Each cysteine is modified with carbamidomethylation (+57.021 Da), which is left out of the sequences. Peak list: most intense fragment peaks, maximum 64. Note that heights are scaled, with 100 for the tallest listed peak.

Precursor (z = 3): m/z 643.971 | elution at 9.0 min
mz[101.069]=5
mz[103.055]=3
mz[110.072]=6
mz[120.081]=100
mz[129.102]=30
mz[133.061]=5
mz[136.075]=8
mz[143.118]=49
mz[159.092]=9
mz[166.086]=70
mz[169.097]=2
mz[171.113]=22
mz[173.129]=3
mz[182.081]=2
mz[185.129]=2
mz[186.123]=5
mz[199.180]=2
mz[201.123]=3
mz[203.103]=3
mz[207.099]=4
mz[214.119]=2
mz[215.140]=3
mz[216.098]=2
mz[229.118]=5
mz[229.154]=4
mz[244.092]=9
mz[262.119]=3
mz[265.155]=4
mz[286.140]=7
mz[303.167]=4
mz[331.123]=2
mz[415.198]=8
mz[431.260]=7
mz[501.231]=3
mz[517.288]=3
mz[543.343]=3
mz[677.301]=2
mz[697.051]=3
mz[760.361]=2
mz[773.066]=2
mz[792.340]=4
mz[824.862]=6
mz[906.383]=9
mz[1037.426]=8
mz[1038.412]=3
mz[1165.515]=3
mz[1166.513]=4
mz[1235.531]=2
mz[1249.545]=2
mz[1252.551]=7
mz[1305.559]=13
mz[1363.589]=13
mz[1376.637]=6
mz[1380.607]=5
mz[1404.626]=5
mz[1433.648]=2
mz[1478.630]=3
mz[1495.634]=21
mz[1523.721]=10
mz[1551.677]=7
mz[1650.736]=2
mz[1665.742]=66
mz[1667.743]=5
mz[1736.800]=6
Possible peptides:
1. GLDQSKMNCDRVFNVF	firm
Modified residues: only the fixed ones
Molecular formula: C82H128N24O26S2
Calculated mass: 1928.8873 Da
Share of listed intensity explained: 64%
Organism: Mus musculus
Measured neutral mass: 1928.891 Da
Annotated peaks:
mz[101.069]=5 <imm(Q)>
mz[103.055]=3 <n/a>
mz[110.072]=6 <n/a>
mz[120.081]=100 <imm(F)>
mz[129.102]=30 <n/a>
mz[133.061]=5 <n/a>
mz[136.075]=8 <n/a>
mz[143.118]=49 <a2>
mz[159.092]=9 <n/a>
mz[166.086]=70 <y1>
mz[169.097]=2 <n/a>
mz[171.113]=22 <b2>
mz[173.129]=3 <n/a>
mz[182.081]=2 <n/a>
mz[185.129]=2 <n/a>
mz[186.123]=5 <internal NV-CO>
mz[199.180]=2 <n/a>
mz[201.123]=3 <internal LD-CO>
mz[203.103]=3 <n/a>
mz[207.099]=4 <n/a>
mz[214.119]=2 <internal NV>
mz[215.140]=3 <n/a>
mz[216.098]=2 <internal QS>
mz[229.118]=5 <internal LD>
mz[229.154]=4 <n/a>
mz[244.092]=9 <internal DQ>
mz[262.119]=3 <internal FN>
mz[265.155]=4 <y2>
mz[286.140]=7 <b3>
mz[303.167]=4 <n/a>
mz[331.123]=2 <internal DQS>
mz[415.198]=8 <n/a>
mz[431.260]=7 <n/a>
mz[501.231]=3 <b5>
mz[517.288]=3 <internal RVFN>
mz[543.343]=3 <n/a>
mz[677.301]=2 <n/a>
mz[697.051]=3 <n/a>
mz[760.361]=2 <b7>
mz[773.066]=2 <n/a>
mz[792.340]=4 <n/a>
mz[824.862]=6 <b14-NH3²⁺>
mz[906.383]=9 <n/a>
mz[1037.426]=8 <n/a>
mz[1038.412]=3 <n/a>
mz[1165.515]=3 <n/a>
mz[1166.513]=4 <n/a>
mz[1235.531]=2 <n/a>
mz[1249.545]=2 <n/a>
mz[1252.551]=7 <n/a>
mz[1305.559]=13 <b11>
mz[1363.589]=13 <n/a>
mz[1376.637]=6 <a12>
mz[1380.607]=5 <n/a>
mz[1404.626]=5 <b12>
mz[1433.648]=2 <n/a>
mz[1478.630]=3 <n/a>
mz[1495.634]=21 <n/a>
mz[1523.721]=10 <n/a>
mz[1551.677]=7 <b13>
mz[1650.736]=2 <n/a>
mz[1665.742]=66 <b14>
mz[1667.743]=5 <n/a>
mz[1736.800]=6 <n/a>

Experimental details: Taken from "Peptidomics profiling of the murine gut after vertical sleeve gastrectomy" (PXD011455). The biological material was derived from Mus musculus. Recorded for this sample: extract: 80% acetonitrile supernatant, HLB solid phase extraction, reduced and alkylated peptides. The spectra come from peptides that were not subjected to protease digestion. Instrument of acquisition: Q Exactive.